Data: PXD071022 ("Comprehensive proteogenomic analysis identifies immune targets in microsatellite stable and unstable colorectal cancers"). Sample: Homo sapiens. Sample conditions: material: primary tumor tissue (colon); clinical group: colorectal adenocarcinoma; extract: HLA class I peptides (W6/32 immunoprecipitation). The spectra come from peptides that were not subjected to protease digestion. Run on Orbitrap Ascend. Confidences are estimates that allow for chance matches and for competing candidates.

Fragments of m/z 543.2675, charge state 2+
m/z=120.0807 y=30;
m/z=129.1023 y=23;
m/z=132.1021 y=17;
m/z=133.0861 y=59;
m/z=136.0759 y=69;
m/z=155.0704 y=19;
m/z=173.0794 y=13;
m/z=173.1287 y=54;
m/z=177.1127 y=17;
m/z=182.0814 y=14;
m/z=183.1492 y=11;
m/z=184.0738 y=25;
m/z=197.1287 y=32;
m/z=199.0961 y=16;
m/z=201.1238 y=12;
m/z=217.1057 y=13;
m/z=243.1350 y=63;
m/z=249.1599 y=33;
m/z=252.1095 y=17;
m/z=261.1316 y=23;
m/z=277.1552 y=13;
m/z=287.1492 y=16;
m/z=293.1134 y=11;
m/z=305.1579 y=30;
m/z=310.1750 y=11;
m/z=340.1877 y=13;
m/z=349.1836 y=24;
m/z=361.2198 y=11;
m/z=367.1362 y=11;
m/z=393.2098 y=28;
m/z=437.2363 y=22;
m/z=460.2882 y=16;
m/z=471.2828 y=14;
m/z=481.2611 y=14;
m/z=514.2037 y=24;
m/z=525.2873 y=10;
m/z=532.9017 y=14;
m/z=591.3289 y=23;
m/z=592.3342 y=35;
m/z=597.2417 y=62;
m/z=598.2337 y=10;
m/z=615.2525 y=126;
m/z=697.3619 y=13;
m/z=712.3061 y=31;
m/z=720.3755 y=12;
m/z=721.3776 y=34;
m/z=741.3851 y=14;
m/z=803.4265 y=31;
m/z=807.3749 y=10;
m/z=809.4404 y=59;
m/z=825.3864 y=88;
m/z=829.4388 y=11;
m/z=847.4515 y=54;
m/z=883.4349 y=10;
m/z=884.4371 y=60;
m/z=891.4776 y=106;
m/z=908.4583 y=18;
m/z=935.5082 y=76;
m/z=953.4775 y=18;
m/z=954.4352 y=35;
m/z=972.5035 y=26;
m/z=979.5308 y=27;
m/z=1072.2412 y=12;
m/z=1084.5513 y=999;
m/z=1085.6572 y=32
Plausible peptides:
  NHDFTPLEI [almost certain, 99%]
Modified residues: none | Calculated mass: 1084.5189 Da | Bond coverage: 7 of 8 | Source protein: ER lumen protein-retaining receptor 1 (KDELR1, P24390)
Fragment ions: {"120.0807": "imm F", "132.1021": "y1", "243.1350": "y2-H2O", "252.1095": "b2", "367.1362": "b3", "471.2828": "y4", "514.2037": "b4", "597.2417": "b5-H2O", "615.2525": "b5", "712.3061": "b6", "807.3749": "b7-H2O", "825.3864": "b7", "953.4775": "y8-H2O", "954.4352": "b8"}
Apparently also in the isolation window: SLYEMVSRV [z=2] - b2 201.1238, y3 361.2198, y4 460.2882, y5 591.3289, y6 720.3755, y7 883.4349